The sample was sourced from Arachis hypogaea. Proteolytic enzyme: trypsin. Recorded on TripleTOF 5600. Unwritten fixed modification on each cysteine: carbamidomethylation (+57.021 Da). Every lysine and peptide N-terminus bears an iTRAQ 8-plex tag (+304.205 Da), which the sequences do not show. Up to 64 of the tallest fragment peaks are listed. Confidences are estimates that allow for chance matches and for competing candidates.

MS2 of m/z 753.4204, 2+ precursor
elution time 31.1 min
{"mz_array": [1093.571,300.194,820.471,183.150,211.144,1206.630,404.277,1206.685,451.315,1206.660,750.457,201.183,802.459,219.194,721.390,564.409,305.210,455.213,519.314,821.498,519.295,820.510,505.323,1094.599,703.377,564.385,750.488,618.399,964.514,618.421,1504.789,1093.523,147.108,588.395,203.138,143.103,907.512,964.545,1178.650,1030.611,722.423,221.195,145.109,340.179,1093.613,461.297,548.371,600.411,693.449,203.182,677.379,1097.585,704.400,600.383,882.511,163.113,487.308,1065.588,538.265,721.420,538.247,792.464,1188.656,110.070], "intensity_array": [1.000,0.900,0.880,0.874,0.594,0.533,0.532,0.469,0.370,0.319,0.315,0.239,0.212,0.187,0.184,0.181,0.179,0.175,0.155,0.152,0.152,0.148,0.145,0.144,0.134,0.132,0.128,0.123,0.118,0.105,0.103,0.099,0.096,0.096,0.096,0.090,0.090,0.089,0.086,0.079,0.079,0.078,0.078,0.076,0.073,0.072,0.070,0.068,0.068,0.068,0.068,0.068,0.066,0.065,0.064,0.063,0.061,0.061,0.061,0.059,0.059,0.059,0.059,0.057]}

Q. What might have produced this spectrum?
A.
1. VTISDSGELPIA (confident, 99%)

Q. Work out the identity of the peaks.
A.
- 203.138: y(2)
- 300.194: y(3)
- 404.277: b(1)
- 505.323: b(2)
- 600.411: b(3)-H2O
- 618.421: b(3)
- 802.459: b(5)-H2O
- 820.471: b(5)
- 907.512: b(6)
- 964.514: b(7)
- 1093.571: b(8)
- 1188.656: b(9)-H2O
- 1206.660: b(9)